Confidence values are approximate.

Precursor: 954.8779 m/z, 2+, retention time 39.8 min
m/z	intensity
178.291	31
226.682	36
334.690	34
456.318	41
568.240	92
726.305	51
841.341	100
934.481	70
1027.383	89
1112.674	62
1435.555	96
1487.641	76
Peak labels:
ion	m/z
y5+	568.24
y7+	726.31
y8+	841.34
y12+	1435.56
Putative peptide: NSSGQTC(cam)FWDSASSSC(cam)K
Probability correct: 90%
Mods: carbamidomethylation on C7 and carbamidomethylation on C16
Formula: C76H113N23O31S2
Theoretical neutral mass: 1907.7414 Da
Bond coverage: 4 of 16
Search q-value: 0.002

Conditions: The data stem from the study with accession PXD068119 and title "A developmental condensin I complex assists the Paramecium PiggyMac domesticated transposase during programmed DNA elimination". Biological source: Paramecium tetraurelia. Protease: trypsin. Acquired on timsTOF Pro 2.